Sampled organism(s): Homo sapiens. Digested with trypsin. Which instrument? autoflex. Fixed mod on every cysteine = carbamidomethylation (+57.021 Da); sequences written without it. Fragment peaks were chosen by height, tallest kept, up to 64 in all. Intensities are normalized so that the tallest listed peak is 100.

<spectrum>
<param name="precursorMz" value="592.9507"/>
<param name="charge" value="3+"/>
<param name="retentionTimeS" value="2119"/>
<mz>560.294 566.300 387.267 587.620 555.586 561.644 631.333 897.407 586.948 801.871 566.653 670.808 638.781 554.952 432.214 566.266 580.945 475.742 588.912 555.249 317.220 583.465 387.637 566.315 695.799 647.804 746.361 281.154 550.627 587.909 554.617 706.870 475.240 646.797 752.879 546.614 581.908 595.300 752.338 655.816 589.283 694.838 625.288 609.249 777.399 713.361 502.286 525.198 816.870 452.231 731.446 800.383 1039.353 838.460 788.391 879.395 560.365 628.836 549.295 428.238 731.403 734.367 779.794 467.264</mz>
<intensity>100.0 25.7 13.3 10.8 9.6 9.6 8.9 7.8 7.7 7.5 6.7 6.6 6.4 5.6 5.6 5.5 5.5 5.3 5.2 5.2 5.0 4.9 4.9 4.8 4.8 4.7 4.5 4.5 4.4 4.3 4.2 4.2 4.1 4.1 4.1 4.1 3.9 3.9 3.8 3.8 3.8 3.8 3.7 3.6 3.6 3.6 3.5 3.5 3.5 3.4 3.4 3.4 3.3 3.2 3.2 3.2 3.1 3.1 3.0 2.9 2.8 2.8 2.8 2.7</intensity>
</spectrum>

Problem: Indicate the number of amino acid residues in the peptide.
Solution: Number of residues: 14.

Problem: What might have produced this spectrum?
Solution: REHGPFRS[+79.9663]VEDLVR (confidence 0.99)

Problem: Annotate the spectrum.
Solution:
387.267 y3
432.214 b7-NH3++
475.240 b8-H3PO4++
560.294 precursor-H3PO4+++
586.948 precursor-H2O+++
628.836 y11-H3PO4++
631.333 y5
695.799 b11++
746.361 y12++
752.338 b12++
752.879 b13-H3PO4++
801.871 b13++
879.395 y7-H2O
897.407 y7

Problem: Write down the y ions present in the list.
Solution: y3, y5, y7 and y12.

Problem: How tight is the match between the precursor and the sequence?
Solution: Calculated m/z 592.9562 implies an error of -9.3 ppm.